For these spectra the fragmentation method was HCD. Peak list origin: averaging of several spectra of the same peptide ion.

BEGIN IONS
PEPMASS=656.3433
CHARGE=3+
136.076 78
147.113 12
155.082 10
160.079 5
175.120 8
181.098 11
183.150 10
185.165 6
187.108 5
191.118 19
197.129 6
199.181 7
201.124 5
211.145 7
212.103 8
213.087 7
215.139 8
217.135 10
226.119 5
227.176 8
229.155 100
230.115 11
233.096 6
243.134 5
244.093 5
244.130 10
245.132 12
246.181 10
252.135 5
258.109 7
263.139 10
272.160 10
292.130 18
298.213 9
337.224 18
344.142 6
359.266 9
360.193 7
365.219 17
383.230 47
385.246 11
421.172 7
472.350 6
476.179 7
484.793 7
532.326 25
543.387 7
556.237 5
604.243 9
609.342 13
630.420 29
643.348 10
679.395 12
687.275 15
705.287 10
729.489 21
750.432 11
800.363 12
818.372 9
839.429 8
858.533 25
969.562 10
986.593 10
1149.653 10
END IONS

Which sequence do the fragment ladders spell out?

From precursor m/z 656.3433 and charge 3+, the neutral mass comes to 1966.008 Da.

y ions in order from the C-terminus, measured from water plus a proton (19.018):
y1 147.113: +128.095 = K
y2 246.181: +99.068 = V
y3 359.266: +113.085 = L/I
y4 472.350: +113.084 = L/I
y5 543.387: +71.037 = A
y6 630.420: +87.033 = S
y7 729.489: +99.069 = V
y8 858.533: +129.044 = E
y9 986.593: +128.060 = Q
y10 1149.653: +163.060 = Y
Between the last y ion and the whole peptide (MH+): 817.36 = unidentified residues

We read the b series from the N-terminus, starting from a proton (1.007):
b2 233.096: +232.089 = possibly M + T (order not shown)
b4 476.179: +243.083 = possibly D + Q, or E + N, or G + W (order not shown)
b5 604.243: +128.064 = Q
b6 705.287: +101.044 = T
b7 818.372: +113.085 = L/I

Result: [232.089 Da][243.083 Da]QTLYQEVSALLVK, incomplete where a mass is shown. L stands for leucine or isoleucine, which have the same mass.

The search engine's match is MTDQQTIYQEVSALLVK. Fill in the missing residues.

232.089: MT, 232.088 by calculation
243.083: DQ, 243.086 by calculation
Total: 1966.008 Da calculated, 1966.008 Da from the precursor.

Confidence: 99%
Peak annotations: y1 at 147.113, y2 at 246.181, y3 at 359.266, y4 at 472.350, y5 at 543.387, y6 at 630.420, y7 at 729.489, y8 at 858.533, y9 at 986.593, y10 at 1149.653, b2 at 233.096, b4 at 476.179, b5 at 604.243, b6 at 705.287, b7 at 818.372, y2-NH3 at 229.155, y9-NH3 at 969.562, y9-H2O++ at 484.793, b6-H2O at 687.275, b7-H2O at 800.363, int(VS) at 187.108, int(TI-H2O) at 197.129, int(LL-CO) at 199.181, int(QT-H2O) at 212.103, int(TI) at 215.139, int(LL) at 227.176, int(QT) at 230.115, int(DQ) at 244.093, int(QE) at 258.109, int(SAL) at 272.160, int(YQ) at 292.130, int(ALL) at 298.213, int(SALL) at 385.246, int(YQE) at 421.172, Y immonium at 136.076